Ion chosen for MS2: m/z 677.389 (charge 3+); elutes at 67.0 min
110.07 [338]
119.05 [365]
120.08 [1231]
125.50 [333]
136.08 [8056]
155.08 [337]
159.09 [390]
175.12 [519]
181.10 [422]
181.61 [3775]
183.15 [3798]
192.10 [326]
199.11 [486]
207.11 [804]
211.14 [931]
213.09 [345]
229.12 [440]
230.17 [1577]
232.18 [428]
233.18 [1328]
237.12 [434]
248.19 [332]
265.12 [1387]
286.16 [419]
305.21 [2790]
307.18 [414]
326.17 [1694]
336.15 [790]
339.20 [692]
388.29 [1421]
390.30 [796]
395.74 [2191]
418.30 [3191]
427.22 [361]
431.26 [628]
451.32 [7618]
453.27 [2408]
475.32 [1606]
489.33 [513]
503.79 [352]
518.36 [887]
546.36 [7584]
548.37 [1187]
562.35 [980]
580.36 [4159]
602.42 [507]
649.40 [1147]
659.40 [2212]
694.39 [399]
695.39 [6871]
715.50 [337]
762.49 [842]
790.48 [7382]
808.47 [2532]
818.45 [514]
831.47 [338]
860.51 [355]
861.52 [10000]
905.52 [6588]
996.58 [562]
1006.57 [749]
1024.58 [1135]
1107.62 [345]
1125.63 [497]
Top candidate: [TMTpro]-IGAMLAYTPLDEK[TMTpro]
Est. probability: 0.99
Elemental formula: C80[13C]14H154N16[15N]4O26S | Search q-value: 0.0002 | Precursor neutral mass: 2029.145 Da | Order not shown by the fragments: M4-L5
Fragment matches: 451.32 [y1+ +K[TMTpro]]; 580.36 [y2+ +E]; 695.39 [y3+ +D]; 808.47 [y4+ +L]; 905.52 [y5+ +P]; 453.27 [y5++]; 1006.57 [y6+ +T]; 503.79 [y6++]; 418.30 [b1+ +[TMTpro]-I]; 475.32 [b2+ +G]; 546.36 [b3+ +A]; 790.48 [b5+ +ML]; 861.52 [b6+ +A]; 1024.58 [b7+ +Y]; 1125.63 [b8+ +T]; 562.35 [y2-H2O+]; 1107.62 [b8-H2O+]; 390.30 [a1+]; 518.36 [a3+]; 762.49 [a5+]; 996.58 [a7+]; 181.10 [internal TP-H2O]; 183.15 [internal PL-CO]; 199.11 [internal TP]; 211.14 [internal PL]; 229.12 [internal LD]; 237.12 [internal YT-CO]; 265.12 [internal YT]; 326.17 [internal PLD]; 336.15 [internal AYT]; 427.22 [internal TPLD]; 136.08 [Imm-Y]; 305.21 [tag ion]

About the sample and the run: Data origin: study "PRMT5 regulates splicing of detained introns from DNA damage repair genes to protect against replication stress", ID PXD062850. Source species: Homo sapiens. Experimental condition: material: Merkel cell carcinoma cells. Protein digestion was performed with trypsin. Acquisition details: instrument Orbitrap Eclipse, fragmentation HCD.